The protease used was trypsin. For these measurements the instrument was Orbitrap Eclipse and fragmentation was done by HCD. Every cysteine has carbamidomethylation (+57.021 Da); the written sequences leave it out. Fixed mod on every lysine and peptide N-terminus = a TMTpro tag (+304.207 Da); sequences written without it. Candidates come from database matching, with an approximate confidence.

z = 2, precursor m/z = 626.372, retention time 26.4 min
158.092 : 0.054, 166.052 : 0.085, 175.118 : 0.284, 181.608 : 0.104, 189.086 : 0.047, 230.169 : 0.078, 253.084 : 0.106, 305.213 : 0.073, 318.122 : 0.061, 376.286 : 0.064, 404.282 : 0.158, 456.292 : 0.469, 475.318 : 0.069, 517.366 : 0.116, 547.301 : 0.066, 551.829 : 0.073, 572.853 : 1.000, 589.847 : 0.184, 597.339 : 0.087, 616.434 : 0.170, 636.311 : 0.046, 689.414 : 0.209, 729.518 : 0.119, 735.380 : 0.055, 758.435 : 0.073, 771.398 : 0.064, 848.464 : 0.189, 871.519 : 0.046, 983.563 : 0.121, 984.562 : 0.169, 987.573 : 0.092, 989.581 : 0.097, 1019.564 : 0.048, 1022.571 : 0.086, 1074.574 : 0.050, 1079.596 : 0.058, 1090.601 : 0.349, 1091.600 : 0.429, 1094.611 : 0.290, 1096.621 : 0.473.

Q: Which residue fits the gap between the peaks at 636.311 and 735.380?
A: The spacing comes out at 99.069. That corresponds to valine (V), residue mass 99.068.

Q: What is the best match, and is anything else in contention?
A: VLVLTSCR, very strong

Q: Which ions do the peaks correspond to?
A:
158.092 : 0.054 y1-17, 166.052 : 0.085 ?, 175.118 : 0.284 y1, 181.608 : 0.104 ?, 189.086 : 0.047 ?, 230.169 : 0.078 ?, 253.084 : 0.106 ?, 305.213 : 0.073 whole tag, 318.122 : 0.061 y2-17, 376.286 : 0.064 a1, 404.282 : 0.158 b1, 456.292 : 0.469 ?, 475.318 : 0.069 ?, 517.366 : 0.116 b2, 547.301 : 0.066 ?, 551.829 : 0.073 ?, 572.853 : 1.000 ?, 589.847 : 0.184 ?, 597.339 : 0.087 ?, 616.434 : 0.170 b3, 636.311 : 0.046 y5, 689.414 : 0.209 ?, 729.518 : 0.119 b4, 735.380 : 0.055 y6, 758.435 : 0.073 ?, 771.398 : 0.064 ?, 848.464 : 0.189 y7, 871.519 : 0.046 ?, 983.563 : 0.121 ?, 984.562 : 0.169 ?, 987.573 : 0.092 ?, 989.581 : 0.097 ?, 1019.564 : 0.048 ?, 1022.571 : 0.086 ?, 1074.574 : 0.050 ?, 1079.596 : 0.058 ?, 1090.601 : 0.349 ?, 1091.600 : 0.429 ?, 1094.611 : 0.290 ?, 1096.621 : 0.473 ?.

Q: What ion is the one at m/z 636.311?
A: Peak m/z 636.311 -> y5: the last 5 residues (LTSCR), charge 1+.

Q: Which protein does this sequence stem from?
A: F-actin-uncapping protein LRRC16A (CARMIL1, Q5VZK9), residues 45 to 52.